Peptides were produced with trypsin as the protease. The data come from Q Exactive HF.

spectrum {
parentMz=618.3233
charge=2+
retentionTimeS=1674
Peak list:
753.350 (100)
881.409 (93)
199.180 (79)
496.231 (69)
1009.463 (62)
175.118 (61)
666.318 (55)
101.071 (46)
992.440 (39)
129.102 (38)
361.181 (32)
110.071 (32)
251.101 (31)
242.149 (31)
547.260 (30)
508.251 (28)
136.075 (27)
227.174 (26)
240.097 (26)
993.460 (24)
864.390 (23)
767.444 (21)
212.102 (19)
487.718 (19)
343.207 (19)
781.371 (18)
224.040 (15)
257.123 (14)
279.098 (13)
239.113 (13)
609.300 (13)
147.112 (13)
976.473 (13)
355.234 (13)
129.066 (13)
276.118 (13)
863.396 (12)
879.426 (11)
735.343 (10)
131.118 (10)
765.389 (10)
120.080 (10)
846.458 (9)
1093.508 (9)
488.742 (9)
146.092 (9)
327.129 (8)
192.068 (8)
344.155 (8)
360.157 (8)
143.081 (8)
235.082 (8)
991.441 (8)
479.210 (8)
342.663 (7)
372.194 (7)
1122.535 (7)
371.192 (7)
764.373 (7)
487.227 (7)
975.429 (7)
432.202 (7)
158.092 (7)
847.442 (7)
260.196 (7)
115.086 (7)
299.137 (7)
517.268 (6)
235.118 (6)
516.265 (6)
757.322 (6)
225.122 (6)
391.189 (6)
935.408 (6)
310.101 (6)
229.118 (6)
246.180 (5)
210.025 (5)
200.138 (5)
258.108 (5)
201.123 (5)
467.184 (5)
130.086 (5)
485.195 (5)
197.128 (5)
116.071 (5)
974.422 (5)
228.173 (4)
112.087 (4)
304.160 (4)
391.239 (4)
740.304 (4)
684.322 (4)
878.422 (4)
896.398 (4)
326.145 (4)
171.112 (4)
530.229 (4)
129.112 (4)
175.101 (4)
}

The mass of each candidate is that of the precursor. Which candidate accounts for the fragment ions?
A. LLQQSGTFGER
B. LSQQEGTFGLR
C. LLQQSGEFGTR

A fits best.

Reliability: very high, 99%
Fragment annotation: {"imm. Q": 101.071, "imm. R-NH3": 112.087, "imm. F": 120.080, "imm. R": 129.112, "y1-NH3": 158.092, "y1": 175.118, "a2": 199.180, "b2": 227.174, "int. LQ": 242.149, "int. QQ": 257.123, "y2": 304.160, "y3-NH3": 344.155, "b3": 355.234, "y3": 361.181, "y8-H2O²⁺": 432.202, "y9-H2O²⁺": 496.231, "y4": 508.251, "y5": 609.300, "y6": 666.318, "y7-H2O": 735.343, "y7": 753.350, "y8-H2O": 863.396, "y8": 881.409, "y9-NH3": 992.440, "y9": 1009.463}
Likely interfering peptide: DYLNHNPTNPHWADR/3 at m/z 617.28, with b2 279.098, y4 547.260, y5 684.322, b6 757.322, y6 781.371, y9 1093.508